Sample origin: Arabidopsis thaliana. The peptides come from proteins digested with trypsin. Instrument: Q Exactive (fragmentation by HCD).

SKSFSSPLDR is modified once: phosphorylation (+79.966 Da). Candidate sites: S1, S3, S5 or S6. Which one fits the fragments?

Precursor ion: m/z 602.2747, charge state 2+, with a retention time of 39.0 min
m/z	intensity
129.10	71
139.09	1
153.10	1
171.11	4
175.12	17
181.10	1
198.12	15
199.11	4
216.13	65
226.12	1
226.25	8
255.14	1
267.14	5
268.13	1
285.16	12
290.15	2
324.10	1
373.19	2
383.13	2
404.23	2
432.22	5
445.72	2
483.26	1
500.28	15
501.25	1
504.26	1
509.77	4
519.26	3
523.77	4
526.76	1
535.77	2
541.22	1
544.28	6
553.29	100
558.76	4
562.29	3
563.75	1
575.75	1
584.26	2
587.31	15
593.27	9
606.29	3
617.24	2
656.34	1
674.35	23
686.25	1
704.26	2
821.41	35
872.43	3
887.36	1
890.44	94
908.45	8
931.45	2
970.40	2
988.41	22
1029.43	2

Modified at S3: SKS[Phospho]FSSPLDR. S3 fits b(2) at 216.13, y(9)^2 at 558.76 and y(8) at 988.41; the alternative, S1, fails to. Ion(s) b(3) at 383.13, y(6) at 674.35 and y(7) at 821.41: match for S3, no match for S5. A fit to y(5) at 587.31, y(6) at 674.35 and y(7) at 821.41 is obtained with S3 and not with S6.

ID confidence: 0.99
Marked peaks:
  175.12 y(1)
  198.12 b(2)-H2O
  199.11 b(2)-NH3
  216.13 b(2)
  285.16 b(3)-H3PO4
  290.15 y(2)
  383.13 b(3)
  432.22 b(4)-H3PO4
  445.72 y(8)-H3PO4^2
  483.26 y(4)-NH3
  500.28 y(4)
  509.77 y(9)-H3PO4^2
  519.26 b(5)-H3PO4
  553.29 p-H3PO4^2
  558.76 y(9)^2
  587.31 y(5)
  593.27 p-H2O^2
  606.29 b(6)-H3PO4
  617.24 b(5)
  656.34 y(6)-H2O
  674.35 y(6)
  686.25 b(6)-H2O
  704.26 b(6)
  821.41 y(7)
  890.44 y(8)-H3PO4
  931.45 b(9)-H3PO4
  970.40 y(8)-H2O
  988.41 y(8)
  1029.43 b(9)